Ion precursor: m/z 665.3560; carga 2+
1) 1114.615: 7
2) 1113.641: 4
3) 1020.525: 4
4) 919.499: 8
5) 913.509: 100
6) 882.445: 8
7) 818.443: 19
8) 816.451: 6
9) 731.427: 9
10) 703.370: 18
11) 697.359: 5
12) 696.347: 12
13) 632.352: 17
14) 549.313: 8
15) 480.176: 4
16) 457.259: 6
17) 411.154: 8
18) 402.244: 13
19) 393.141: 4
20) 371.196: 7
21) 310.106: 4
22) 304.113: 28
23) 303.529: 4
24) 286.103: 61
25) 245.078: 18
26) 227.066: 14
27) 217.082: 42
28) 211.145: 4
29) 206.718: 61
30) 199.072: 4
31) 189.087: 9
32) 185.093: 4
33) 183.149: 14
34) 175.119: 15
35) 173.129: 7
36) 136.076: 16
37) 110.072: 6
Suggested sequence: SESIPLTQEVAR
Est. probability: 99%
Chemical formula: C56H96N16O21
Calculated mass: 1328.6936 Da
Precursor error: +2.9 ppm
Backbone bonds with an ion: 6 of 11
Fragment annotation:
1) 1114.615: 7 <?>
2) 1113.641: 4 <y10>
3) 1020.525: 4 <?>
4) 919.499: 8 <?>
5) 913.509: 100 <y8>
6) 882.445: 8 <?>
7) 818.443: 19 <?>
8) 816.451: 6 <y7>
9) 731.427: 9 <?>
10) 703.370: 18 <y6>
11) 697.359: 5 <?>
12) 696.347: 12 <?>
13) 632.352: 17 <?>
14) 549.313: 8 <?>
15) 480.176: 4 <?>
16) 457.259: 6 <y8^2>
17) 411.154: 8 <?>
18) 402.244: 13 <?>
19) 393.141: 4 <?>
20) 371.196: 7 <?>
21) 310.106: 4 <?>
22) 304.113: 28 <b3>
23) 303.529: 4 <?>
24) 286.103: 61 <b3-H2O>
25) 245.078: 18 <?>
26) 227.066: 14 <?>
27) 217.082: 42 <b2>
28) 211.145: 4 <internal IP>
29) 206.718: 61 <?>
30) 199.072: 4 <b2-H2O>
31) 189.087: 9 <a2>
32) 185.093: 4 <?>
33) 183.149: 14 <internal IP-CO>
34) 175.119: 15 <y1>
35) 173.129: 7 <?>
36) 136.076: 16 <?>
37) 110.072: 6 <?>

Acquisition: Species of origin: Pyrococcus furiosus. Structure-function study of archaeal RNA polymerase and Spt4/5 in Pyrococcus furiosus. Affinity purification-mass spectrometry compared His-tagged RNA polymerase (rpoD-tagged strain) pulldowns with a His-tag-only control strain to identify interacting proteins, four replicates each. Experimental condition: strain: HisOnly; material: His-tag affinity eluate from cell lysate; genotype: plasmid expressing 6xHis-tag only; treatment: pulldown bait: His-tag only (control); time: 12 hours growth; medium: half-strength SME with yeast extract, peptone, pyruvate; setting: 95 °C, anaerobic. Proteolytic enzyme: trypsin. Instrument used: Q Exactive HF.